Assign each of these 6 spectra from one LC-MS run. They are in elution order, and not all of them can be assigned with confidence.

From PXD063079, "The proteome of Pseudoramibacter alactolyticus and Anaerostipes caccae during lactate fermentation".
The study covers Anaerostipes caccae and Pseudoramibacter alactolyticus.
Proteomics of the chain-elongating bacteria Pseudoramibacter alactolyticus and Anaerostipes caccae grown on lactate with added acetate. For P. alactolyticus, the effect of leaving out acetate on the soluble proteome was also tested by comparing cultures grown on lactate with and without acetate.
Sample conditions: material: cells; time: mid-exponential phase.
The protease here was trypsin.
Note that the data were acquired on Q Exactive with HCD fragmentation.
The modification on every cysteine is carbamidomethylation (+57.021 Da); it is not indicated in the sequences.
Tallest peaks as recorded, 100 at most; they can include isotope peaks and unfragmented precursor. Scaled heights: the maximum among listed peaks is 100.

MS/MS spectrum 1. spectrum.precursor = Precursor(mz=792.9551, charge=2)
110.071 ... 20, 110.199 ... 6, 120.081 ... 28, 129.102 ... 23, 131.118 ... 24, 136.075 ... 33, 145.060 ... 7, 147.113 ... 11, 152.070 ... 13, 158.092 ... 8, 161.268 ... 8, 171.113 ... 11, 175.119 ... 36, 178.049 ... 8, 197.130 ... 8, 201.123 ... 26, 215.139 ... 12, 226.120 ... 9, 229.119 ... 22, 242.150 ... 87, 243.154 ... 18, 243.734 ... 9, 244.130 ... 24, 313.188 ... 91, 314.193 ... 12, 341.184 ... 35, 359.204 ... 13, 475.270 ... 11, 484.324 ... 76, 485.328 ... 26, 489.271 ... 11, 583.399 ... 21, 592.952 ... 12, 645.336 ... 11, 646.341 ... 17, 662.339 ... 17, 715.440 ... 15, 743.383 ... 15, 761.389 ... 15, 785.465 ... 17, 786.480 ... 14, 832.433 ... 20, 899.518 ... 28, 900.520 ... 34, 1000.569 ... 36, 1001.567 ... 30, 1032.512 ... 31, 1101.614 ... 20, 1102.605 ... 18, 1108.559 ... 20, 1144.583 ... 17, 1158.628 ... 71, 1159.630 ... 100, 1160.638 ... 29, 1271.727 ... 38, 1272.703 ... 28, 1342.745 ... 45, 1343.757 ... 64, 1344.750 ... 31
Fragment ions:
y1 +R 175.119
y4 +PIV 484.324
y5 +V 583.399
y7 +AM 785.465
y8 +N 899.518
y9 +T 1000.569
y10 +T 1101.614
y11 +G 1158.628
y12 +L 1271.727
y13 +A 1342.745
b2 +LQ 242.150
b3 +A 313.188
y1-NH3 158.092
LG internal 171.113
VP internal 197.130
b2 iso1 243.154
b3 iso1 314.193
y4 iso1 485.328
y8 iso1 900.520
y9 iso1 1001.567
y11 iso1 1159.630
y11 iso2 1160.638
y13 iso1 1343.757
y13 iso2 1344.750
Top candidate: LQALGTTNAMVPIVR at M+1
ID confidence: confident, 99%
Other contenders: -

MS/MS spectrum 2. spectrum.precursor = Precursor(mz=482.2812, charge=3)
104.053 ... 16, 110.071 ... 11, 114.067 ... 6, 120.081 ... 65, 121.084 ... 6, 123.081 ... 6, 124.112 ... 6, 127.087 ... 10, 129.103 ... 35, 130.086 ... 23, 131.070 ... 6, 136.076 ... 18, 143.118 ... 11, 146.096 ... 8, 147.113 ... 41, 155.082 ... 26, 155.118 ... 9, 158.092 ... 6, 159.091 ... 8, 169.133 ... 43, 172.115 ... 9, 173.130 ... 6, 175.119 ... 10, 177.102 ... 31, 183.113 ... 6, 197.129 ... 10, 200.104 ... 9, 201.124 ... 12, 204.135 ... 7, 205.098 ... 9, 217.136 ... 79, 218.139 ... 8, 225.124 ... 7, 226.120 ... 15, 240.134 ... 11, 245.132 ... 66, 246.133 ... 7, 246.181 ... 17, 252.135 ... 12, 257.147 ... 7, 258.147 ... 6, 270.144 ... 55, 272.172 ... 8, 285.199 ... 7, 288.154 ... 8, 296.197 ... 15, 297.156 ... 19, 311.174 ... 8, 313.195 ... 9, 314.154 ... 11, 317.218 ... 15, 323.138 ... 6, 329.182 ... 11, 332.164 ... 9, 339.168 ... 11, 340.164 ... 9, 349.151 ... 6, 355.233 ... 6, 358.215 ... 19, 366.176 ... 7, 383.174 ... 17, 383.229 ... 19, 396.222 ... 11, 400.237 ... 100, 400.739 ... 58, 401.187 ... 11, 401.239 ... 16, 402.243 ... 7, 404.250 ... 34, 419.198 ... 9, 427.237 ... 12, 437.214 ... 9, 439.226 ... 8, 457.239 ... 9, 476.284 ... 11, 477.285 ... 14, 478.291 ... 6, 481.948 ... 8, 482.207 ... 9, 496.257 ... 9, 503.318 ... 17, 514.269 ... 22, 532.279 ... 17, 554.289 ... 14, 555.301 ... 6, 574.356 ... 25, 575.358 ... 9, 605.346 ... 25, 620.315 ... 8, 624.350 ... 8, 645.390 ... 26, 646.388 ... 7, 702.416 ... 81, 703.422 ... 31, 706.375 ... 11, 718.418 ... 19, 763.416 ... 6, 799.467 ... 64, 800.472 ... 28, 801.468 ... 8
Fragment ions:
y1 +K 147.113
y2 +V 246.181
y3 +A 317.218
y4 +S 404.250
y5 +V 503.318
y6 +A 574.356
y7 +A 645.390
y8 +G 702.416
y9 +P 799.467
y9++ 400.237
b2 +IM 245.132
b3 +L 358.215
b5 +SS 532.279
y1-H2O 129.103
y1-NH3 130.086
b4-H2O 427.237
b5-H2O 514.269
a2 217.136
precursor+++ 481.948
PG-CO internal 127.087
PG internal 155.082
LS-CO internal 173.130
LS-H2O internal 183.113
GAA internal 200.104
LS internal 201.124
PGA internal 226.120
AVS-H2O internal 240.134
AVS internal 258.147
LSS-H2O internal 270.144
LSS internal 288.154
PGAA internal 297.156
MLS-H2O internal 314.154
AAVS internal 329.182
MLS internal 332.164
PGAAV internal 396.222
LSSL internal 401.239
MLSS internal 419.198
imm M 104.053
a2 iso1 218.139
b2 iso1 246.133
y9++ iso1 400.739
LSSL internal iso1 402.243
y6 iso1 575.358
y7 iso1 646.388
y8 iso1 703.422
y9 iso1 800.472
Top candidate: IMLSSLPGAAVSAVK at M+1
ID confidence: confident, 99%
Other contenders: -

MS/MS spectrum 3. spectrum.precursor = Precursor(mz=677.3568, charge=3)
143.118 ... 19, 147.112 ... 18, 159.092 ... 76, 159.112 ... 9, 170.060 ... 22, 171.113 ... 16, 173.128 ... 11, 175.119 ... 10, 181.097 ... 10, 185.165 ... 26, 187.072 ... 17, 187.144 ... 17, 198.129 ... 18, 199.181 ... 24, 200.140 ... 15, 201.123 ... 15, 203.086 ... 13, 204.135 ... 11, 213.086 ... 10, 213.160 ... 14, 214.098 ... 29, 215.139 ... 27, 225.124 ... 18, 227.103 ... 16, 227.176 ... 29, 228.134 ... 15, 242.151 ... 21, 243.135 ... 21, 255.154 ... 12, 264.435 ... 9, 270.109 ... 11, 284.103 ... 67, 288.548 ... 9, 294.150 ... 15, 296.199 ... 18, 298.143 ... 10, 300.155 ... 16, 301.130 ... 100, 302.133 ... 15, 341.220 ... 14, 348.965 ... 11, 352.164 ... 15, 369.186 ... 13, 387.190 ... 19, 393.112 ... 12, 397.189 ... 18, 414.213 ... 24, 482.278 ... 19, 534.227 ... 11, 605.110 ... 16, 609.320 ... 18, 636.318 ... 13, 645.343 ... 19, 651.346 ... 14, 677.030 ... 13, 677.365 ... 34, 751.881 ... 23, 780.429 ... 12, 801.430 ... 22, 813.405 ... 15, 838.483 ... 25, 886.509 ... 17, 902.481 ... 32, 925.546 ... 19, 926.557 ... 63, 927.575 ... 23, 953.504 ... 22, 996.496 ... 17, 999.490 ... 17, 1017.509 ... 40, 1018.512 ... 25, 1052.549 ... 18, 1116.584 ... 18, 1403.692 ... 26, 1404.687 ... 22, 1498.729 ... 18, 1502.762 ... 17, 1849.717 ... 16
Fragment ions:
y1 +K 147.112
y2 +M[+15.9949] 294.150
y5 +HTL 645.343
y7 +GV 801.430
y8 +T 902.481
y9 +D 1017.509
y10 +V 1116.584
y11++ +T 609.320
y13 +AD 1403.692
y14 +V 1502.762
y14++ 751.881
b2 +WN 301.130
b3 +I 414.213
y8-CH4SO 838.483
y9-CH4SO 953.504
y9-H2O 999.490
b2-NH3 284.103
b3-NH3 397.189
NIL internal 341.220
VADT internal 387.190
imm W 159.092
b2 iso1 302.133
y9 iso1 1018.512
y13 iso1 1404.687
Top candidate: WNILVADTVDTGVHTLM[+15.9949]K at M+1
ID confidence: confident, 98%
Other contenders: -

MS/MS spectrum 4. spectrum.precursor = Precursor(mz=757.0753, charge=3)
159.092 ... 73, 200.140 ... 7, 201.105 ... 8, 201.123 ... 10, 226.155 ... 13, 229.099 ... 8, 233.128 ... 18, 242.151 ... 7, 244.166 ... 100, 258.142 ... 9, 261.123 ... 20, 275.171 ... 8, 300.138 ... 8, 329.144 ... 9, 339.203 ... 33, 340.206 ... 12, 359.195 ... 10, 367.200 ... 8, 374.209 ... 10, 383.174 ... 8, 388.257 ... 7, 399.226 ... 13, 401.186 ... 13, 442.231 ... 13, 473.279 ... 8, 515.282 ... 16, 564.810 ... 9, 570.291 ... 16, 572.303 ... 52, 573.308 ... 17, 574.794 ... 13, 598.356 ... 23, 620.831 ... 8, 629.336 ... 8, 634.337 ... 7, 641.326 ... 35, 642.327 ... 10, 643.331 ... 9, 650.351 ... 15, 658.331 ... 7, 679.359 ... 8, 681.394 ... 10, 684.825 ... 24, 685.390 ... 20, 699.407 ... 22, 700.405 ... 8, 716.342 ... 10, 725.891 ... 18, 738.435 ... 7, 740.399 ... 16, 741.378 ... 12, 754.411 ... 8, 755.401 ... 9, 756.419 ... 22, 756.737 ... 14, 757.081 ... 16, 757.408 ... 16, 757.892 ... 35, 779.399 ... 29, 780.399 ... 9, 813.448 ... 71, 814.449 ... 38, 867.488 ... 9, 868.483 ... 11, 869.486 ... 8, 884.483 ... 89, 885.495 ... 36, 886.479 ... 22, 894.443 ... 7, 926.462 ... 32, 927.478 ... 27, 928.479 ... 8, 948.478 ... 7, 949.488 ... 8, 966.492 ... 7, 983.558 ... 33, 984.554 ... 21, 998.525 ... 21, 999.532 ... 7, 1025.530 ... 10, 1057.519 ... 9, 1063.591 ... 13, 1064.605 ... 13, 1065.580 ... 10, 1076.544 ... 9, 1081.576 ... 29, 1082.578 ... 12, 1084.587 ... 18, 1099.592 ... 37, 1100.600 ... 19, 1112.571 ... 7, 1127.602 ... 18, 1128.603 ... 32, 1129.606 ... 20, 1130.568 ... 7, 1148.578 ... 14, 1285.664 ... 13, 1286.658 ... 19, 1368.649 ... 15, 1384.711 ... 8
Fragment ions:
y2 +PK 244.166
y3 +D 359.195
y5 +GV 515.282
y5++ 258.142
y6 +G 572.303
y7 +L 685.390
y9 +GA 813.448
y10 +A 884.483
y11 +V 983.558
b2 +AK 200.140
b6 598.356
b7 +T 699.407
b9 +PM 927.478
b10 +A 998.525
b11 +T 1099.592
b12 +W 1285.664
b13 +V 1384.711
y2-H2O 226.155
b7-H2O 681.394
b11-H2O 1081.576
b12-H2O++ 634.337
precursor+++ 756.737
PM-CO internal 201.105
VT internal 201.123
PM internal 229.099
GAL internal 242.151
PMA internal 300.138
GGVD internal 329.144
ELGV internal 399.226
TPMA internal 401.186
imm W 159.092
y6 iso1 573.308
b7 iso1 700.405
y9 iso1 814.449
b9 iso1 928.479
y11 iso1 984.554
b10 iso1 999.532
b11-H2O iso1 1082.578
b11 iso1 1100.600
b12 iso1 1286.658
Top candidate: AKELGVTPMATWVAGALGGVDPK at M+1
ID confidence: confident, 99%
Other contenders: -

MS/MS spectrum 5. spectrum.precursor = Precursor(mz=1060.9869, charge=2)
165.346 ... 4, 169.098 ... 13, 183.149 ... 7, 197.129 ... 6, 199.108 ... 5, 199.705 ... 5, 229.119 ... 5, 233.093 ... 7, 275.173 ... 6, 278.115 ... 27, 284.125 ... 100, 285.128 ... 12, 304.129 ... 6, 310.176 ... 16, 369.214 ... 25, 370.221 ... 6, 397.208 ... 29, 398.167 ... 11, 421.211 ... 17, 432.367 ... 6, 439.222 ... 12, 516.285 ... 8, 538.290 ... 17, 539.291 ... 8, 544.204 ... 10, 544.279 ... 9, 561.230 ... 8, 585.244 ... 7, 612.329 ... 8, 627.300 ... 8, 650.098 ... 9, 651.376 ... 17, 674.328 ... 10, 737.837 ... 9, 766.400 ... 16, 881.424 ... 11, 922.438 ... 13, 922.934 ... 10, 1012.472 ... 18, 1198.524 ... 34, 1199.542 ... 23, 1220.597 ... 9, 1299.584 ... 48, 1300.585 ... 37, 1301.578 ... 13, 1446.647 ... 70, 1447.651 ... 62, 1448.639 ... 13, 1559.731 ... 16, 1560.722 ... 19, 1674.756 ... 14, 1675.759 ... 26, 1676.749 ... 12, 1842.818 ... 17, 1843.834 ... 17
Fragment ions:
y2 +YK 310.176
y3 +E 439.222
y4 +V 538.290
y5 +L 651.376
y6 +D 766.400
y7 +D 881.424
y8 +M 1012.472
y10 +GE 1198.524
y11 +T 1299.584
y12 +F 1446.647
y13 +I 1559.731
y14 +D 1674.756
y16 +PA 1842.818
b2 +YN 278.115
b5 +PAD 561.230
b6 +I 674.328
b8 +FT 922.438
y3-H2O 421.211
b5-NH3 544.204
PA internal 169.098
DI internal 229.119
PAD internal 284.125
PADI internal 397.208
NPAD internal 398.167
PADIF internal 544.279
PAD internal iso1 285.128
y4 iso1 539.291
y11 iso1 1300.585
y11 iso2 1301.578
y12 iso1 1447.651
y13 iso1 1560.722
y14 iso1 1675.759
y14 iso2 1676.749
y16 iso1 1843.834
Top candidate: YNPADIFTGEMDDLVEYK at M+1
ID confidence: confident, 99%
Other contenders: -

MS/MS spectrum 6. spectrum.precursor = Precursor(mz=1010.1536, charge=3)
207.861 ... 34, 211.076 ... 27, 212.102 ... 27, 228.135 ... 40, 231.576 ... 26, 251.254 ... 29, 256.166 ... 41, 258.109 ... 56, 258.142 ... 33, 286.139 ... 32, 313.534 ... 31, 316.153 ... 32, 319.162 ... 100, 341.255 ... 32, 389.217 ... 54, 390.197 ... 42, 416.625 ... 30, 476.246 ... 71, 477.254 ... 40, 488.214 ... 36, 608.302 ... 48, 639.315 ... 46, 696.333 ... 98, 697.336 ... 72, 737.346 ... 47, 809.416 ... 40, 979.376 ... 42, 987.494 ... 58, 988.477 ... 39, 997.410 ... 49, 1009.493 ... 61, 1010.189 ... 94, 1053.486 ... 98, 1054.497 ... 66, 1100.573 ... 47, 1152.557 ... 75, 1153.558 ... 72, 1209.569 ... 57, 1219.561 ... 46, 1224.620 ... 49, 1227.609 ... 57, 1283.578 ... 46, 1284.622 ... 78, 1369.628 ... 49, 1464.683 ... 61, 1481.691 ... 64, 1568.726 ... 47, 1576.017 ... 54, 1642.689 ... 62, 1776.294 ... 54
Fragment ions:
y3 +NQK 389.217
y4 +S 476.246
y5 +Y 639.315
y6 +G 696.333
y7 +L 809.416
y9 +DE 1053.486
y10 +V 1152.557
b3 +DTV 316.153
y2-NH3 258.142
b8-NH3 997.410
b10-NH3 1209.569
AVD internal 286.139
y4 iso1 477.254
y6 iso1 697.336
y9 iso1 1054.497
y10 iso1 1153.558
Top candidate: DTVYYDKELVGYVQEAVDELGYSNQK at M+3
ID confidence: leaning, 75%
Other contenders: DTVYYDKELVGYVQ[+0.9840]EAVDELGYSNQK at M+2 - doubtful, 15%
The 1 Da shift has two readings: isotope or deamidation.